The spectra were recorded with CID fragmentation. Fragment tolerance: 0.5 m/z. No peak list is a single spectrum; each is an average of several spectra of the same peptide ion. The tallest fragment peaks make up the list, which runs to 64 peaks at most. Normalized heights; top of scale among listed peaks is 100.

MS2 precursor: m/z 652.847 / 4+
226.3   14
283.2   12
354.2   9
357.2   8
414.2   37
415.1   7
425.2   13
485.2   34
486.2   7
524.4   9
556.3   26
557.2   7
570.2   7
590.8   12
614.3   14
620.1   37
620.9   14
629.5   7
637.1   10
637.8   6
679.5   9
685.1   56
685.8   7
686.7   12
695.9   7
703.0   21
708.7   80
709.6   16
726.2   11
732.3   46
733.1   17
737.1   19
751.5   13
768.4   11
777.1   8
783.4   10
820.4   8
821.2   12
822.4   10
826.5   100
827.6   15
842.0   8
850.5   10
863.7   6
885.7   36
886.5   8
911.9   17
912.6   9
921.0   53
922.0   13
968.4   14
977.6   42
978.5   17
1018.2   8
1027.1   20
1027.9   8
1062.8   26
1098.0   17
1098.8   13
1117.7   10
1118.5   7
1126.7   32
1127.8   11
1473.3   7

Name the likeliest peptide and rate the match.
LFIDNFDKYTDTPAGAALVAAGPKL - very strong

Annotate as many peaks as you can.
- 826.5: b24(3+)
- 921.0: b17(2+)
- 732.3: b6-H2O
- 977.6: b18(2+)
- 414.2: y4
- 885.7: b16(2+)
- 485.2: y5
- 1126.7: b22(2+)
- 1062.8: b20(2+)
- 556.3: y6
- 1027.1: b19(2+)
- 737.1: b12(2+)
- 911.9: b17-H2O(2+)
- 1098.0: b21(2+)
- 968.4: b18-H2O(2+)
- 751.5: y8-NH3
- 821.2: b14(2+)
- 686.7: b11(2+)
- 768.4: y8
- 783.4: y23(3+)
- 1018.2: b19-H2O(2+)
- 777.1: b13-H2O(2+)
- 357.2: y3
- 629.5: b10(2+)
- 415.1: y4 iso1
- 486.2: y5 iso1
- 557.2: y6 iso1
- 863.7: y18-H2O(2+)